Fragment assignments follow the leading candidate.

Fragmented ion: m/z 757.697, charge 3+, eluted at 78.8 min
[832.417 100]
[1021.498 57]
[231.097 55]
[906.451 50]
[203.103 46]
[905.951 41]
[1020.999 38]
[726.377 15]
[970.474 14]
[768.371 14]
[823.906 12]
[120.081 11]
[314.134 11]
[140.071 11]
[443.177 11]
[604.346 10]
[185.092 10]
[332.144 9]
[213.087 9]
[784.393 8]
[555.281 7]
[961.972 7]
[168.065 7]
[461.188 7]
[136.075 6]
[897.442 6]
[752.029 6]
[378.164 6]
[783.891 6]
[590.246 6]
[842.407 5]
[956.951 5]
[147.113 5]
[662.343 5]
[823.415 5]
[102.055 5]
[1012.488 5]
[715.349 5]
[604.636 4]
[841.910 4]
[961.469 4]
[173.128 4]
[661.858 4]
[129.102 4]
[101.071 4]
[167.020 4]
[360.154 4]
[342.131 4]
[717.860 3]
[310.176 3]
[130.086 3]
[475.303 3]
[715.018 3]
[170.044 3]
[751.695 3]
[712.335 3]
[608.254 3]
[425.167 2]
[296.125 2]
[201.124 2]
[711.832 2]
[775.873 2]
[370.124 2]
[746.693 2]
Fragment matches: 147.113 y1 +K, 475.303 y7^2, 604.346 y9^2 +EE, 661.858 y10^2 +D, 726.377 y11^2 +E, 783.891 y12^2 +D, 832.417 y13^2 +P, 905.951 y14^2 +F, 970.474 y15^2 +E, 1020.999 y16^2 +T, 231.097 b2 +TE, 332.144 b3 +T, 461.188 b4 +E, 608.254 b5 +F, 129.102 y1-H2O, 130.086 y1-NH3, 717.860 y11-NH3^2, 823.415 y13-H2O^2, 823.906 y13-NH3^2, 897.442 y14-NH3^2, 961.469 y15-H2O^2, 1012.488 y16-NH3^2, 213.087 b2-H2O, 314.134 b3-H2O, 443.177 b4-H2O, 590.246 b5-H2O, 203.103 a2, 751.695 precursor-H2O^3, 342.131 int. PDE, 360.154 int. FPD, 378.164 int. TEF, 102.055 imm(E), 120.081 imm(F), 136.075 imm(Y), 752.029 precursor-H2O^3 isotope, 784.393 y12^2 isotope, 906.451 y14^2 isotope, 961.972 y15-H2O^2 isotope, 1021.498 y16^2 isotope
Assignment: TETEFPDEDEETRLYRLK (confidence 99%)
Modified residues: none; Elemental formula: C98H151N25O37; Explained intensity: 84%; Protein: RNA-binding protein 33 (RBM33, Q96EV2); Protein positions: 776-793; Protein's organism: Homo sapiens; Order taken from the database: T1-E2, T12-L17

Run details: The analysed material came from Homo sapiens. Proteins were digested with trypsin. MS/MS fragmentation: HCD.